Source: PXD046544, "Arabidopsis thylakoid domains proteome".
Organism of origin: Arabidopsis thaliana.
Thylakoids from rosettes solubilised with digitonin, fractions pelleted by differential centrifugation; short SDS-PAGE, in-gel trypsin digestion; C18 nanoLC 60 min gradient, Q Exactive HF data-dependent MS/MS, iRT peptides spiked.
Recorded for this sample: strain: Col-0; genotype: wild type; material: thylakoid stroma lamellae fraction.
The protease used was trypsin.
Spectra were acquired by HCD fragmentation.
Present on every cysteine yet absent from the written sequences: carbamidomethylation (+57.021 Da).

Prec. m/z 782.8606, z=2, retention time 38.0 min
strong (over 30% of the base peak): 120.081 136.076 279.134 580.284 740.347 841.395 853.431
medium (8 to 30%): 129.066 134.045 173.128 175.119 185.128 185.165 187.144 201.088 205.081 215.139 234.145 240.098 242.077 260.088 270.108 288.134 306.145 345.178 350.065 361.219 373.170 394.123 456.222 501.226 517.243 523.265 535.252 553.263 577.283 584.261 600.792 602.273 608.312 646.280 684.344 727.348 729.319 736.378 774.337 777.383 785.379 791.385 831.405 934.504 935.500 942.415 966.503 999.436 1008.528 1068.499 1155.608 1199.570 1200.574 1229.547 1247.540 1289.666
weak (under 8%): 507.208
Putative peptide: DSGLQTGDPAGFTLAD
Certainty: firm
Other candidates: none
PTMs: none
Elemental formula: C66H101N17O27
Precursor mass error: +0.9 ppm
Bond coverage: 10 of 15
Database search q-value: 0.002
Neutral mass: 1563.707 Da
Specificity: one end was not made by the enzyme
Annotated peaks: 134.045 y1+, 205.081 y2+, 791.385 y8+, 260.088 b3+, 373.170 b4+, 501.226 b5+, 602.273 b6+, 774.337 b8+, 942.415 b10+, 999.436 b11+, 1247.540 b13+, 242.077 b3-H2O+, 584.261 b6-H2O+, 1229.547 b13-H2O+, 345.178 a4+, 270.108 int GDP, 288.134 int GFT-H2O, 306.145 int GFT, 120.081 F immonium